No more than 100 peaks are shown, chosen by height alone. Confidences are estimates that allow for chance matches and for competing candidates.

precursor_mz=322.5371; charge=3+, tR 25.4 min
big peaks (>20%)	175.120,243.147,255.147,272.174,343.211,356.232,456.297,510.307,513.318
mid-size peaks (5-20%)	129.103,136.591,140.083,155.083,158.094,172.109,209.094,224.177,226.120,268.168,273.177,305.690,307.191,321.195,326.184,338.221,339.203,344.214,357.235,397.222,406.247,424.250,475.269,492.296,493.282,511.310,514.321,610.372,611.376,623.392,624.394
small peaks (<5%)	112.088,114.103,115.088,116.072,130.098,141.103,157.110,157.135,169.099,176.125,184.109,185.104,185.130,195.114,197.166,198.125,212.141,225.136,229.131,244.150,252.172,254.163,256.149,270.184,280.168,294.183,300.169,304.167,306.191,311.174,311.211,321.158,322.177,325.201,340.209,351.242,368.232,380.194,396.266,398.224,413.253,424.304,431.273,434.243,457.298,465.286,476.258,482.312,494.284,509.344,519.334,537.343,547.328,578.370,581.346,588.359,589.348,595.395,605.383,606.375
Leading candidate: NKIPGLAPR [99%]
PTMs: none | Formula: C43H76N14O11 | Theoretical neutral mass: 964.5818 Da | Bond coverage: 7 of 8 | Neutral mass: 964.589 Da
Ions assigned:
* 175.12 = y1
* 272.17 = y2
* 136.59 = y2++
* 343.21 = y3
* 172.11 = y3++
* 456.30 = y4
* 513.32 = y5
* 610.37 = y6
* 305.69 = y6++
* 243.15 = b2
* 356.23 = b3
* 510.31 = b5
* 623.39 = b6
* 157.11 = y1-H2O
* 158.09 = y1-NH3
* 254.16 = y2-H2O
* 255.15 = y2-NH3
* 325.20 = y3-H2O
* 326.18 = y3-NH3
* 225.14 = b2-H2O
* 226.12 = b2-NH3
* 338.22 = b3-H2O
* 339.20 = b3-NH3
* 492.30 = b5-H2O
* 493.28 = b5-NH3
* 605.38 = b6-H2O
* 482.31 = a5
* 595.40 = a6
* 141.10 = int. AP-CO
* 155.08 = int. PG
* 157.14 = int. LA-CO
* 169.10 = int. AP
* 185.13 = int. LA
* 268.17 = int. IPG
* 396.27 = int. KIPG
* 112.09 = Imm-R-NH3
* 176.13 = y1 isotope
* 244.15 = b2 isotope
* 256.15 = y2-NH3 isotope
* 273.18 = y2 isotope
* 306.19 = y6++ isotope
* 340.21 = b3-NH3 isotope
* 344.21 = y3 isotope
* 357.24 = b3 isotope
* 457.30 = y4 isotope
* 494.28 = b5-NH3 isotope
* 511.31 = b5 isotope
* 514.32 = y5 isotope
* 611.38 = y6 isotope
* 624.39 = b6 isotope

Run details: This one is from Homo sapiens. Fragmentation was done with HCD.